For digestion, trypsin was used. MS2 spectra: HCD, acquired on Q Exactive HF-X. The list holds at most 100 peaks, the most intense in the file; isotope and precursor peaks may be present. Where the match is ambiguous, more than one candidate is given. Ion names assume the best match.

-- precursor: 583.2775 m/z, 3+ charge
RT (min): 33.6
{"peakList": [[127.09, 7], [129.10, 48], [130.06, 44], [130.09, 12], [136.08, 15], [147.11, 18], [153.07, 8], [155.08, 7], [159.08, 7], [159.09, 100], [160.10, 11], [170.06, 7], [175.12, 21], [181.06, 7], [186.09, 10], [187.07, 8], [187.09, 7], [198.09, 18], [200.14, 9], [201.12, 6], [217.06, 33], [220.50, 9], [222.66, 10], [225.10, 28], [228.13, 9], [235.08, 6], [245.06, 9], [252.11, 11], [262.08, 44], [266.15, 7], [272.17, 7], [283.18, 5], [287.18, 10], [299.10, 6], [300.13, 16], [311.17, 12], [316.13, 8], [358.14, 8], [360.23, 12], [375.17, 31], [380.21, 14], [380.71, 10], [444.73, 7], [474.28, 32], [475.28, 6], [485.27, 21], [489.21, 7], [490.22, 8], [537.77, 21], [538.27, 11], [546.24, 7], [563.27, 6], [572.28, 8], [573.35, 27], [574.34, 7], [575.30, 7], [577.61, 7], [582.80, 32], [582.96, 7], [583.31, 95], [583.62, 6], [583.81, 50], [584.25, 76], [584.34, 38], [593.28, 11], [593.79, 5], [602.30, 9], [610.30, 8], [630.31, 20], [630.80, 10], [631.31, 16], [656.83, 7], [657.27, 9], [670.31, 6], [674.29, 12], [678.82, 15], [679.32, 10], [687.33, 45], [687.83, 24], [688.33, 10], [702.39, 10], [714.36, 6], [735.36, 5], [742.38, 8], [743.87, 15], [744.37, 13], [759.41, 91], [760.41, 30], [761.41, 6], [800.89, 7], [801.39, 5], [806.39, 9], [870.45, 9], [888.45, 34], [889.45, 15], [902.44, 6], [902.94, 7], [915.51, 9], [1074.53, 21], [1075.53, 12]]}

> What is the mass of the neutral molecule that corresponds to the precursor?
1746.811 Da, obtained as 3 × (m/z − 1.00728).

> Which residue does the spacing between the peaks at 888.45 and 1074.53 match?
The gap equals 186.08 and corresponds to tryptophan (W), which has a residue mass of 186.08.

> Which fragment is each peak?
147.11 = y(1) +K, 360.23 = y(3) +GR, 474.28 = y(4) +N, 573.35 = y(5) +V, 287.18 = y(5)²⁺, 702.39 = y(6) +E, 759.41 = y(7) +G, 380.21 = y(7)²⁺, 888.45 = y(8) +E, 444.73 = y(8)²⁺, 1074.53 = y(9) +W, 537.77 = y(9)²⁺, 630.31 = y(11)²⁺ +GQ, 687.33 = y(12)²⁺ +N, 743.87 = y(13)²⁺ +I, 800.89 = y(14)²⁺ +N, 262.08 = b(2) +M[+15.9949]N, 375.17 = b(3) +I, 489.21 = b(4) +N, 546.24 = b(5) +G, 674.29 = b(6) +Q, 129.10 = y(1)-H2O, 130.09 = y(1)-NH3, 742.38 = y(7)-NH3, 870.45 = y(8)-H2O, 593.28 = y(10)-NH3²⁺, 678.82 = y(12)-NH3²⁺, 735.36 = y(13)-NH3²⁺, 198.09 = b(2)-CH4SO, 245.06 = b(2)-NH3, 311.17 = b(3)-CH4SO, 358.14 = b(3)-NH3, 610.30 = b(6)-CH4SO, 657.27 = b(6)-NH3, 577.61 = p-NH3³⁺, 159.08 = int. EG-CO, 186.09 = int. GQ, 187.07 = int. EG, 200.14 = int. NI-CO, 228.13 = int. NI, 300.13 = int. NGQ, 316.13 = int. WE, 159.09 = immonium W, 160.10 = immonium W iso1, 380.71 = y(7)²⁺ iso1, 475.28 = y(4) iso1, 538.27 = y(9)²⁺ iso1, 679.32 = y(12)-NH3²⁺ iso1, 687.83 = y(12)²⁺ iso1, 688.33 = y(12)²⁺ iso2, 744.37 = y(13)²⁺ iso1, 760.41 = y(7) iso1, 761.41 = y(7) iso2, 889.45 = y(8) iso1, 1075.53 = y(9) iso1

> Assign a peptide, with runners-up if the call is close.
M[+15.9949]NINGQWEGEVNGRK (very high)

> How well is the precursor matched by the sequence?
The calculated value is m/z 583.2775, and the resulting error is -0.1 ppm.

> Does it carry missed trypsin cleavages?
1 skipped, after R14.